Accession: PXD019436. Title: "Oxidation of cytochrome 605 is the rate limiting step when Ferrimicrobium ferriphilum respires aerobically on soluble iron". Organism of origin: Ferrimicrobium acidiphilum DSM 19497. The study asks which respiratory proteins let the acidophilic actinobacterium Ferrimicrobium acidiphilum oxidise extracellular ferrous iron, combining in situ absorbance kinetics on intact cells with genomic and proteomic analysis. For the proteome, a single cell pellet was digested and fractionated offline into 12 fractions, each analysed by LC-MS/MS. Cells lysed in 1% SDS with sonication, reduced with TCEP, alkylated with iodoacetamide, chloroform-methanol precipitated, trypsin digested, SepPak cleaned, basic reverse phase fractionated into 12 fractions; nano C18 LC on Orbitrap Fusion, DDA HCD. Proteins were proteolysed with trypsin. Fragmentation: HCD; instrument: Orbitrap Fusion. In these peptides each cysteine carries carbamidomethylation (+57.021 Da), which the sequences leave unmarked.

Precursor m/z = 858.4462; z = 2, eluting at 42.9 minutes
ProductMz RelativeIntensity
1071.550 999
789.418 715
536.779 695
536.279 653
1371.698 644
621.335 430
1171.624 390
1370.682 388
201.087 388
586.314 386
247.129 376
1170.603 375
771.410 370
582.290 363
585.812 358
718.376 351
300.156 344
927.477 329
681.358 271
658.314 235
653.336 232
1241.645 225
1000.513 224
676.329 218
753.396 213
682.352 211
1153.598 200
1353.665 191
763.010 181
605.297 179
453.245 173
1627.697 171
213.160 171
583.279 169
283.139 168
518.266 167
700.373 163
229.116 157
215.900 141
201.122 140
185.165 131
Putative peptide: LSGPYSLAPNAVAEVID
How sure: 0.99
Intensity explained: 57% | Cleavages seen: 11 of 16 | From protein: Uncharacterized protein (FEAC_09450, A0A0D8FVC6) | Specificity: one end was not made by the enzyme | Order not fixed by the main ion series: L1-S2, G3-Y5, P9-N10, I16-D17
Annotation: b11 1071.550; b8 789.418; b14 1370.682; int AE 201.087; y2 247.129; b12 1170.603; b8-H2O 771.410; int PNAVAE 582.290; b7 718.376; int VAE 300.156; y9 927.477; b13 1241.645; b10 1000.513; b12-NH3 1153.598; b14-NH3 1353.665; b6 605.297; int PNAVA 453.245; int VI 213.160; int APN 283.139; b5 518.266; b7-H2O 700.373; y2-H2O 229.116; b2 201.122; int VI-CO 185.165